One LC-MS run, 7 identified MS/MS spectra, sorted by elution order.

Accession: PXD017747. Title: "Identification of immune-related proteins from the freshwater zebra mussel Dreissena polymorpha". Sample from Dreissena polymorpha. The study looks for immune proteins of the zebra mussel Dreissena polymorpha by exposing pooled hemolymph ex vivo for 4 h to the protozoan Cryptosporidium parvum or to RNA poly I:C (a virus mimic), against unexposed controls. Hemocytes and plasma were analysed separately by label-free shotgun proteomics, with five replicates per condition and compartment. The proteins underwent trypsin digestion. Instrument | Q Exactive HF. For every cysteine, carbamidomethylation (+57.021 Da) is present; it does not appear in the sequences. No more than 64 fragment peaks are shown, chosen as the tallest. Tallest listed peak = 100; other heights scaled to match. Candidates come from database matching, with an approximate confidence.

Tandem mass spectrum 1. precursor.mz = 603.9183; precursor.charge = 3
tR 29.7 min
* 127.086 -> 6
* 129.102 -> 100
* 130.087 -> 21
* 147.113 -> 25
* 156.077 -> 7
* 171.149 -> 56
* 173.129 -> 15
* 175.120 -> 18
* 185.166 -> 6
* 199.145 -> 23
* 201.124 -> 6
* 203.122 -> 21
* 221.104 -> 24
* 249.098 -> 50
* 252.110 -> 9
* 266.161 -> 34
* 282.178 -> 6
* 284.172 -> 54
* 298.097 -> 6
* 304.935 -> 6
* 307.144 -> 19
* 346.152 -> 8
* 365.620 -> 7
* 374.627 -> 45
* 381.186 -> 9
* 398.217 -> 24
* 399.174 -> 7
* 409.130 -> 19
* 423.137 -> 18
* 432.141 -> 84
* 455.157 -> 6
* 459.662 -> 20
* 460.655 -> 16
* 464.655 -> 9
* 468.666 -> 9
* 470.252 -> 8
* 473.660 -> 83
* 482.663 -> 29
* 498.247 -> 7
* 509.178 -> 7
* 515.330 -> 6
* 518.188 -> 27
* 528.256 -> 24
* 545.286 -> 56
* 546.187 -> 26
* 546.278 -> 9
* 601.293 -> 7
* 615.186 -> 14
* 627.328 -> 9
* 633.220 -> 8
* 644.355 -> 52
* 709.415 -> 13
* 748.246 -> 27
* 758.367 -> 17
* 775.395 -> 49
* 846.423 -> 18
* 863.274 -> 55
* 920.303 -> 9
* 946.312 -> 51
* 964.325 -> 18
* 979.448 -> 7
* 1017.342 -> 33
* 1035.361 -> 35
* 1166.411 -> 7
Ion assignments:
129.102	y1-H2O
130.087	y1-NH3
147.113	y1
221.104	a2
249.098	b2
252.110	internal-NH
266.161	y2-H2O
284.172	y2
298.097	internal-HC
365.620	b6-H2O^2
374.627	b6^2
381.186	y3-NH3
398.217	y3
409.130	b3
423.137	b7-H2O^2
432.141	b7^2
473.660	b8-H2O^2
482.663	b8^2
498.247	internal-VFNH
509.178	b9-H2O^2
518.188	b9^2
528.256	y4-NH3
545.286	y4
546.187	b4
627.328	y5-NH3
633.220	b5
644.355	y5
748.246	b6
758.367	y6-NH3
775.395	y6
846.423	y7
863.274	b7
946.312	b8-H2O
964.325	b8
1017.342	b9-H2O
1035.361	b9
1166.411	b10
Top candidate: (-17.03)-QHCHSDDTAMVFNHK
Reliability: confident
Calculated monoisotopic mass: 1808.7359 Da | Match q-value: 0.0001 | Protein's organism: Dreissena polymorpha

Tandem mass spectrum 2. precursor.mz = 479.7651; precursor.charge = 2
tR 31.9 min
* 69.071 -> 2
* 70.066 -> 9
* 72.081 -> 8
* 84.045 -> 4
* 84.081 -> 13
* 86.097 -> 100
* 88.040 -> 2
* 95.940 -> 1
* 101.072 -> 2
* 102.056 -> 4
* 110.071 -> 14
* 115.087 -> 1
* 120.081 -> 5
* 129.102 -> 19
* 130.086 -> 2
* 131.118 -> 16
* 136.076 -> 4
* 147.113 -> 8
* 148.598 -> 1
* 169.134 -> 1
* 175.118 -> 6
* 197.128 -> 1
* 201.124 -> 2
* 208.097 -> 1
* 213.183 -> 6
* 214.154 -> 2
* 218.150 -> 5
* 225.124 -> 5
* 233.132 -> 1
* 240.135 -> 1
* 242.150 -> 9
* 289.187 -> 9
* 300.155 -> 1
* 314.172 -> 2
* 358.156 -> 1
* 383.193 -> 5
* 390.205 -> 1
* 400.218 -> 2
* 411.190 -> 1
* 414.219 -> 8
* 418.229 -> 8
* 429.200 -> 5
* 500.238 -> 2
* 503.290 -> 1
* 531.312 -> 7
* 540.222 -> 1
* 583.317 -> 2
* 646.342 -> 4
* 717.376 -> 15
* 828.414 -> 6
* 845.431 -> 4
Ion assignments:
84.045	imm E-H2O
84.081	imm K-NH3
86.097	imm L/I
88.040	imm D
101.072	imm Q
102.056	imm E
129.102	y1-H2O
130.086	y1-NH3
147.113	y1
201.124	y2-NH3
214.154	a2
218.150	y2
225.124	b2-NH3
242.150	b2
289.187	y3
300.155	internal-ADI
314.172	internal-IEA
400.218	y4-H2O
411.190	b4-NH3
414.219	y8-H2O^2
418.229	y4
429.200	internal-ADIE
531.312	y5
646.342	y6
717.376	y7
828.414	y8-NH3
845.431	y8
Top candidate: IQADIEAAK
Reliability: confident
Calculated monoisotopic mass: 957.5131 Da | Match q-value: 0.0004 | Protein's organism: Dreissena polymorpha

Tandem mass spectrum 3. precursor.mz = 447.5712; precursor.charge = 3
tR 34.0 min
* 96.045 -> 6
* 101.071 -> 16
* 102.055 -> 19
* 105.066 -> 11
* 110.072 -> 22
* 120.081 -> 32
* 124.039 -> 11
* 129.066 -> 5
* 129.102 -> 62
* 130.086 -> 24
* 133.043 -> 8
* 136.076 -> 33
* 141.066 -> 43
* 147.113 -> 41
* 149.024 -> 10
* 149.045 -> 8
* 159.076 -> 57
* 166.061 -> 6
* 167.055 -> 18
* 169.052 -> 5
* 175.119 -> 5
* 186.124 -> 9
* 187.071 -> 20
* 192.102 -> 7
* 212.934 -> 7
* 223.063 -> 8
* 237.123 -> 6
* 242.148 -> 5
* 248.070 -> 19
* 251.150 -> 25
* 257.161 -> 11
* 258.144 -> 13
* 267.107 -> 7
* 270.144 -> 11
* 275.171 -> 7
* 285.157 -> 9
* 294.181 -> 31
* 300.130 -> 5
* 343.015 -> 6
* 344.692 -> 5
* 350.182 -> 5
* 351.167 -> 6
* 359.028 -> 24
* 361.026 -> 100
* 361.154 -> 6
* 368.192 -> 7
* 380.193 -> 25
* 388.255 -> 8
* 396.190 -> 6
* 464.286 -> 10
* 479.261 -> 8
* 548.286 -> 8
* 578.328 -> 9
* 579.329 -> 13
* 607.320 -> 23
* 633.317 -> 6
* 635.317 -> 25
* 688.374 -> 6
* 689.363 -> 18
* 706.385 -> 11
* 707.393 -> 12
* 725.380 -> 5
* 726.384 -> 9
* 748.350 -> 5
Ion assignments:
101.071	imm Q
102.055	imm E
110.072	imm H
129.102	y1-H2O
130.086	y1-NH3
133.043	imm C(cam)
147.113	y1
251.150	b2
257.161	y2-H2O
258.144	y2-NH3
275.171	y2
344.692	b7-H2O^2
361.154	internal-SCL
380.193	b3
388.255	y3
479.261	b4
548.286	y4
607.320	b6
635.317	y5
688.374	b7-H2O
706.385	b7
Top candidate: LHEVAGVSCLQK
Reliability: confident
Calculated monoisotopic mass: 1339.6918 Da | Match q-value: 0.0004 | Protein's organism: Dreissena polymorpha

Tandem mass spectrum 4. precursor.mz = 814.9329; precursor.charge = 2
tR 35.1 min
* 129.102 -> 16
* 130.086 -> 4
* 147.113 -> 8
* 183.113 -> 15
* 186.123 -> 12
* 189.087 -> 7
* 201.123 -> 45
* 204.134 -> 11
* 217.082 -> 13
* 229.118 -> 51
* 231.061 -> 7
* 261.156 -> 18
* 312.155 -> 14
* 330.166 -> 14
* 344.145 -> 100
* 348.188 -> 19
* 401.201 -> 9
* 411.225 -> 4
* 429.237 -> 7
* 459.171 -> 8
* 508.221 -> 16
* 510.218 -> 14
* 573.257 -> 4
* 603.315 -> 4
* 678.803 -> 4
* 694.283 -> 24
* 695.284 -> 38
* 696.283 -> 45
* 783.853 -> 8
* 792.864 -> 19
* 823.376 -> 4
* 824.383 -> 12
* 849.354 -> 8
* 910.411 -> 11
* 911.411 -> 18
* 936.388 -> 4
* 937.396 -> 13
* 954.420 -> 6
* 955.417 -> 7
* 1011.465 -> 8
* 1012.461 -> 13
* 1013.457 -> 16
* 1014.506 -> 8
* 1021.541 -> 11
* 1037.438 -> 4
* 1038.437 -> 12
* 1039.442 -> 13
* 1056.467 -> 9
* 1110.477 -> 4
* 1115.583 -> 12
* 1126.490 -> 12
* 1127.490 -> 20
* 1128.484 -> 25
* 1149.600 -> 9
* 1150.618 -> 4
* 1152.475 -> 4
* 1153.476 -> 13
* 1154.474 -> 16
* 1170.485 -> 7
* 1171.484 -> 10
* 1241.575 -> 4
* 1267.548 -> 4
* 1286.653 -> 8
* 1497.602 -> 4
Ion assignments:
129.102	y1-H2O
130.086	y1-NH3
147.113	y1
189.087	a2
217.082	b2
312.155	b3-H2O
330.166	b3
401.201	b4
603.315	y6
1115.583	y11
Top candidate: DTLAITSRPAPGNTSK
Reliability: probable
Calculated monoisotopic mass: 1627.8529 Da | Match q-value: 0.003 | Protein's organism: Dreissena polymorpha

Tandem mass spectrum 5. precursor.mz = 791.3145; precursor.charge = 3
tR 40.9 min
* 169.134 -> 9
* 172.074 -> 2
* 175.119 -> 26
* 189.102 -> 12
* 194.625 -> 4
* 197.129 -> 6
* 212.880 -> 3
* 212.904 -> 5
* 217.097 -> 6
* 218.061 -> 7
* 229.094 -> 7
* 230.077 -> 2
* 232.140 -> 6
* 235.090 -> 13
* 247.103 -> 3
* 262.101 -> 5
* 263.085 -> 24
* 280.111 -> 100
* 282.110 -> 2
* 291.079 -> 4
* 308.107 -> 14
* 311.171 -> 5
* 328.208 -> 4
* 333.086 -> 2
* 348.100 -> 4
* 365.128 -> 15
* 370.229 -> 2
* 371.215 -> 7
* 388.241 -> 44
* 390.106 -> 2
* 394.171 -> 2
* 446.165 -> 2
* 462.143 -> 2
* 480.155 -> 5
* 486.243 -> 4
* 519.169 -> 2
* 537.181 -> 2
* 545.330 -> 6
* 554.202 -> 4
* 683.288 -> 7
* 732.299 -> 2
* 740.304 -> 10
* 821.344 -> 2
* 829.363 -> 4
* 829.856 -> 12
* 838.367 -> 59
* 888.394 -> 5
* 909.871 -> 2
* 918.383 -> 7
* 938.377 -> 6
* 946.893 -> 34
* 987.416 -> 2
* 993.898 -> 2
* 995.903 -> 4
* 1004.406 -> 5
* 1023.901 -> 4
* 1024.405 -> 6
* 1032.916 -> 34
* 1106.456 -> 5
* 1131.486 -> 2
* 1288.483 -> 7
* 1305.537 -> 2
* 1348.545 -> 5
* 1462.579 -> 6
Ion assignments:
169.134	internal-PV-CO
175.119	y1
194.625	y3^2
197.129	internal-PV
218.061	internal-GC
230.077	internal-GDG
280.111	a2
308.107	b2
311.171	internal-PVN
333.086	internal-DGC
365.128	b3
370.229	y3-H2O
371.215	y3-NH3
388.241	y3
390.106	internal-GDGC
462.143	b4-H2O
480.155	b4
486.243	y4-NH3
519.169	b5-H2O
537.181	b5
683.288	y11^2
740.304	y12^2
829.363	y14-H2O^2
829.856	y14-NH3^2
838.367	y14^2
888.394	y7-NH3
909.871	y15-NH3^2
918.383	y15^2
938.377	y16-NH3^2
946.893	y16^2
1004.406	y17^2
1024.405	y18-NH3^2
1032.916	y18^2
1106.456	y19^2
1131.486	y9-NH3
1348.545	y11-NH3
1462.579	y12-NH3
Top candidate: CFGDGCPVNGCNECEIDGRR
Reliability: confident
Calculated monoisotopic mass: 2370.9198 Da | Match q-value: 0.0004 | Protein's organism: Dreissena polymorpha

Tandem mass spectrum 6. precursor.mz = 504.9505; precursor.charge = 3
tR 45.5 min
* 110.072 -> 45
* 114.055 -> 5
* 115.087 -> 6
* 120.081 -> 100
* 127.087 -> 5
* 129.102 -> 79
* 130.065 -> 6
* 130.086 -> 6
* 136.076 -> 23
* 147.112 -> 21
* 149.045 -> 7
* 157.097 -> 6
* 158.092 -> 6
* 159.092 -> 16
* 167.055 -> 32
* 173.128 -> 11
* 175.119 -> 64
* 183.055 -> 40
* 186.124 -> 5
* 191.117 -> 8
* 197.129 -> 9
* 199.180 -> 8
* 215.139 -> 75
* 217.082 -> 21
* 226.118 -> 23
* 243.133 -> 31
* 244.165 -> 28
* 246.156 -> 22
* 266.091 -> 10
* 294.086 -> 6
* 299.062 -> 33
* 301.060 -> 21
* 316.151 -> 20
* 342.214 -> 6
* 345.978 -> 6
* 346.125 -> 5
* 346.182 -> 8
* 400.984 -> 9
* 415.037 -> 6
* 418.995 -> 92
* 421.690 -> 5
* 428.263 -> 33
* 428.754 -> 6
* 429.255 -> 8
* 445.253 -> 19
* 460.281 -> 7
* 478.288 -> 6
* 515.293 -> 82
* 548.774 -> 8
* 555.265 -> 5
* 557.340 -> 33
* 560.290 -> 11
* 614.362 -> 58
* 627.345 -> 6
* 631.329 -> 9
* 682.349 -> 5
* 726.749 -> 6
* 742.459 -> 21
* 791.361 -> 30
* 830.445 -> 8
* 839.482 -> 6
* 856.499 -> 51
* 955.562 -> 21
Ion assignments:
158.092	y1-NH3
175.119	y1
215.139	a2
243.133	b2
316.151	internal-TDV
342.214	internal-VNK
346.125	internal-ETD
428.263	y4
428.754	y8^2
478.288	y9^2
515.293	y5
614.362	y6
627.345	y12-NH3^2
742.459	y7
839.482	y8-NH3
856.499	y8
955.562	y9
Top candidate: LETDVVNKVSPVGR
Reliability: confident
Calculated monoisotopic mass: 1511.8308 Da | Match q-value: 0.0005 | Protein's organism: Dreissena polymorpha

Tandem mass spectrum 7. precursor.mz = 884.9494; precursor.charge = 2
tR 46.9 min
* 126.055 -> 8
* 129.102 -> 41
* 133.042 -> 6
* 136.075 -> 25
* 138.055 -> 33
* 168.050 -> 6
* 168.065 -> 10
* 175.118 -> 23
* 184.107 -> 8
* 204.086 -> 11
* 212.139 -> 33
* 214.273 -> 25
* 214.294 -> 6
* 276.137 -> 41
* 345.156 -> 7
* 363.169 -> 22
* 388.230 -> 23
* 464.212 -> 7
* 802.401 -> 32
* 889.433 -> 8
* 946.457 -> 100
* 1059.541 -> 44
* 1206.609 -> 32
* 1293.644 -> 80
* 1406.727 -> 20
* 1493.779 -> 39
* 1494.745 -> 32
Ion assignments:
175.118	y1
212.139	b2-CH4SO
276.137	b2
345.156	b3-H2O
363.169	b3
388.230	y3
802.401	y7
889.433	y8
946.457	y9
1059.541	y10
1206.609	y11
1293.644	y12
1406.727	y13
Top candidate: M(+15.99)KSISFIGSPTTDNVR
Reliability: confident
Calculated monoisotopic mass: 1767.8825 Da | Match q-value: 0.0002 | Protein's organism: Dreissena polymorpha